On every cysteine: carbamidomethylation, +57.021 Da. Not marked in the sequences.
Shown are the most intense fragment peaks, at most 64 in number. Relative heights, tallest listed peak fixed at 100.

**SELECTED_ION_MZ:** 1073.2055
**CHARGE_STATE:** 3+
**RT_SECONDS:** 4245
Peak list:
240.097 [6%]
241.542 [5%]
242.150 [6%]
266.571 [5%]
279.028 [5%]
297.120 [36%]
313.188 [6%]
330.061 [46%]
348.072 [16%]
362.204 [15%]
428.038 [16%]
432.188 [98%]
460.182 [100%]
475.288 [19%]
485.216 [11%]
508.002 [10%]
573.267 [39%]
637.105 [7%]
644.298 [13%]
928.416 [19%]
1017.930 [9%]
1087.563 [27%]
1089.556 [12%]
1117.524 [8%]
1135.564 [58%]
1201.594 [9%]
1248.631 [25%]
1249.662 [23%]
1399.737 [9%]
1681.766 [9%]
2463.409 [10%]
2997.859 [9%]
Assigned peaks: {"362.20": "y3", "475.29": "y4", "1135.56": "y11", "1248.63": "y12", "240.10": "b2", "297.12": "b3", "460.18": "b4", "573.27": "b5", "644.30": "b6", "432.19": "a4", "242.15": "internal-IQ"}
Possible peptides:
  [-17.0265]-QQGYLANTEASGAQNIQLVLSTDNATALTNK	90%
Modified residues: cyclisation to pyroglutamate on the N-terminus
Chemical formula: C136H221N39O51
Calculated monoisotopic mass: 3216.5899 Da
Precursor mass error: +1.5 ppm
Explained intensity: 60%
Bond coverage: 9 of 30
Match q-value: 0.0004
Precursor neutral mass: 3216.595 Da
Residues the ladder does not order: Q1-Q2, N7-V19, S21-A27, T29-K31

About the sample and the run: Protease used: trypsin.